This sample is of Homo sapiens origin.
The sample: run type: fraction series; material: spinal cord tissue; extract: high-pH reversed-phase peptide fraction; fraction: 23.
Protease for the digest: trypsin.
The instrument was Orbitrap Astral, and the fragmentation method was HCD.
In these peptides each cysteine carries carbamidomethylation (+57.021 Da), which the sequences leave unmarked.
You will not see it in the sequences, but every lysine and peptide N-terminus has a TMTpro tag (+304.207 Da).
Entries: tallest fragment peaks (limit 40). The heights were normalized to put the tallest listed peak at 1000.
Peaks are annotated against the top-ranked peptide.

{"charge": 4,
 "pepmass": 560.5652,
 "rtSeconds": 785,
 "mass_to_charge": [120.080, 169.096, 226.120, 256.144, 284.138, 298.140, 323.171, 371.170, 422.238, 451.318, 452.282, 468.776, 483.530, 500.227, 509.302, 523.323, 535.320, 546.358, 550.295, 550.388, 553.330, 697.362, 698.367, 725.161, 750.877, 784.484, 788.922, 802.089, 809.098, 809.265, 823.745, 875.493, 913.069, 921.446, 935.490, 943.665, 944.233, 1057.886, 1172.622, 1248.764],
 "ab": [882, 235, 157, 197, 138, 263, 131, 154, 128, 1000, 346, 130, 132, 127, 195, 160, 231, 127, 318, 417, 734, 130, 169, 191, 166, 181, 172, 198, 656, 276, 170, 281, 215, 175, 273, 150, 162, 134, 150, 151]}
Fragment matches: 451.318 (y(1) +K) | 550.388 (y(2) +V) | 784.484 (y(4) +SF) | 452.282 (b(1) +F) | 553.330 (b(2) +T) | 875.493 (b(5) +PPQ) | 1172.622 (b(8) +PAE) | 535.320 (b(2)-H2O) | 169.096 (int(PA)) | 226.120 (int(PQ)) | 256.144 (int(PW-CO)) | 284.138 (int(PW)) | 298.140 (int(PAE)) | 323.171 (int(PPQ)) | 371.170 (int(PWS)) | 120.080 (immonium F)
Candidates, best first: {"FTPPQPAEPWSFVK": "99%"}
Modifications: only the fixed ones
Formula: C96[13C]14H161N19[15N]4O26
Calculated mass: 2238.2334 Da
Precursor mass error: -0.8 ppm
Share of listed intensity explained: 54%
Bonds covered: 7 of 13
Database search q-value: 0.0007
Protein: Liver carboxylesterase 1 (CES1, P23141)
Taxon: Homo sapiens
Neutral mass: 2238.232 Da
Residues whose order the peaks leave open: P3-Q5, P6-E8, P9-W10, S11-F12